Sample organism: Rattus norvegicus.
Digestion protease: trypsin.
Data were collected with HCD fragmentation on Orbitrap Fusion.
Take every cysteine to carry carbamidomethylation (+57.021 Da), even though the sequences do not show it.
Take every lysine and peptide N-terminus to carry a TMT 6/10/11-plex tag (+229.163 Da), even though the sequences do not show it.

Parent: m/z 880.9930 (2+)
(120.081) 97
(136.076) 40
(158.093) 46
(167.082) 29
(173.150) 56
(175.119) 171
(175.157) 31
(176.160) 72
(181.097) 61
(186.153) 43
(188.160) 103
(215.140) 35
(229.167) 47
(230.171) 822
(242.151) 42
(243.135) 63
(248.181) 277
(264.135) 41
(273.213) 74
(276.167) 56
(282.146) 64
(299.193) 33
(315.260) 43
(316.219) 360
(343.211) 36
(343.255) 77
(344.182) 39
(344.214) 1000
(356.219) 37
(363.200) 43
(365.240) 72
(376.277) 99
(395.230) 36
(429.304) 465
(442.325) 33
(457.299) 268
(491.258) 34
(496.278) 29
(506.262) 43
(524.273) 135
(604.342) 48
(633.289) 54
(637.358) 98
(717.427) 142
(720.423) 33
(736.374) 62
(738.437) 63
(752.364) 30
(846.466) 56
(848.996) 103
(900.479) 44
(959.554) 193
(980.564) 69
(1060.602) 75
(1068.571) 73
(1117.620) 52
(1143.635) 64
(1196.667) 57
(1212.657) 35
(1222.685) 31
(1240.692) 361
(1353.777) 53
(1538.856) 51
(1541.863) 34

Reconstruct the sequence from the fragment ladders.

The neutral mass of the precursor (m/z 880.9930, 2+) is 1759.971 Da.

y ladder from the C-terminus, baseline water + proton = 19.018:
y1 175.119: +156.101 = R
y2 276.167: +101.048 = T
y3 363.200: +87.033 = S
y4 491.258: +128.058 = Q
y5 604.342: +113.084 = L/I
y6 717.427: +113.085 = L/I
y7 846.466: +129.039 = E
y8 959.554: +113.088 = L/I
y9 1060.602: +101.048 = T
From: last y ion; to: whole peptide (MH+); difference: 700.38 = residues left unassigned

b-ion series, N-terminus onward, starting at 1.007 (a proton):
b1 344.214: +343.207 = N with the terminal +229.16
b2 457.299: +113.085 = L/I

b 457.299 plus y 1060.602 differs from the neutral mass plus two protons by 244.09 = a gap that fits D + E, or M(+15.99) + P (order open)

From these steps alone: NL(244.09 Da)TLELLQSTR. L = Leu or Ile.

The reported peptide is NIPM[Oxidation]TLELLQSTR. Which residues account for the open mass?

244.09 = PM[Oxidation] (calculated 244.088)
Whole peptide: calculated 1759.971 Da, measured 1759.971.

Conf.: confident
Peak annotations: 344.214 b1, 230.171 cleaved tag, 429.304 a2, 1240.692 y11-64, 316.219 a1, 457.299 b2, 959.554 y8, 175.119 y1, 717.427 y6, 848.996 precursor-64^2+, 1060.602 y9, 980.564 b7-64, 1143.635 y10-64, 243.135 int(LE), 738.437 b5-64, 846.466 y7, 276.167 y2, 1353.777 y12-64, 604.342 y5, 158.093 y1-17, 363.200 y3, 242.151 int(LQ), 344.182 int(TLE), 356.219 int(LEL), 215.140 int(TL), 491.258 y4